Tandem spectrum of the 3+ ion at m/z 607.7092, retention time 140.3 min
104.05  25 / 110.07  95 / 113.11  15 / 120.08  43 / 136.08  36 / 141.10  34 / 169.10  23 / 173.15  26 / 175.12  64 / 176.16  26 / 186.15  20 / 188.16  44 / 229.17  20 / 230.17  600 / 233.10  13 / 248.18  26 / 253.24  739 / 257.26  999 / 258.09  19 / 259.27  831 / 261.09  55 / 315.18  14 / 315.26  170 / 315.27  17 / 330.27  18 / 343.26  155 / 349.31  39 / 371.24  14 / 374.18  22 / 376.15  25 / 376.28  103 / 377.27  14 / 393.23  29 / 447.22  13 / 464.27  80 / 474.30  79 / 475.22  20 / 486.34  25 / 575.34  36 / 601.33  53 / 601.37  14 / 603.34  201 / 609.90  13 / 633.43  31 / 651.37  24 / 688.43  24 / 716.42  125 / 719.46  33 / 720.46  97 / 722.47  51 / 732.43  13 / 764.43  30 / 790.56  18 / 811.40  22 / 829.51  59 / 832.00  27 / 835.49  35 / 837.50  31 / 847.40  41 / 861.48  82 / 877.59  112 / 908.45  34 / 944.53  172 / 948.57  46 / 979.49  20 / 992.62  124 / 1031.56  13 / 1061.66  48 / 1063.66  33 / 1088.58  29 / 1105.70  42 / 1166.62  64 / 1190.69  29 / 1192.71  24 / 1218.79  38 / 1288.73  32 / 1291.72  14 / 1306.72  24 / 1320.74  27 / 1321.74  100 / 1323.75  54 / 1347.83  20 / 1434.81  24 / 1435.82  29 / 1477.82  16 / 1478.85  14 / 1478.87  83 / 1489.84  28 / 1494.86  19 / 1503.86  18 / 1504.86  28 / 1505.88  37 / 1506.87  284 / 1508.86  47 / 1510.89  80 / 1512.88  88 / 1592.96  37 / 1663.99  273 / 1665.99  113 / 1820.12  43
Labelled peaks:
ion	m/z
y1 +K[+229.1629]	376.28
y3 +GK[+229.1629]	790.56
y4 +S	877.59
y5 +D	992.62
y6 +I	1105.70
y7 +L	1218.79
y7²⁺	609.90
y8 +E	1347.83
y9 +M	1478.87
b1 +[+229.1629]-I	343.26
b2 +M	474.30
b3 +E	603.34
b4 +L	716.42
b5 +I	829.51
b6 +D	944.53
b7 +S	1031.56
b8 +G	1088.58
a1	315.26
a3	575.34
a4	688.43
MEL internal	374.18
immonium M	104.05
intact tag	230.17
Candidate sequences: {"[+229.1629]-IMELIDSGK[+229.1629]K[+229.1629]": "almost certain"}
Molecular formula: C73[13C]12H148N15[15N]3O22S
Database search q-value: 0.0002
Source protein: Omega-crystallin (MGAL_10B023521, A0A8B6GKQ4)
Protein positions: 348-357
Organism: Mytilus galloprovincialis
Precursor neutral mass: 1820.106 Da
Residues the ladder does not order: none

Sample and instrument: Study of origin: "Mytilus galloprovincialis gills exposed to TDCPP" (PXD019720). The sample originates from Mytilus galloprovincialis. Experimental condition: run type: fraction series; material: gills; mixed conditions: control, solvent control (acetone) and TDCPP 10 µg/L at 7 and 28 days; extract: high pH reversed-phase peptide fraction; fraction: fraction 7. enzyme=trypsin. Mass spectrometer used: LTQ Orbitrap Elite.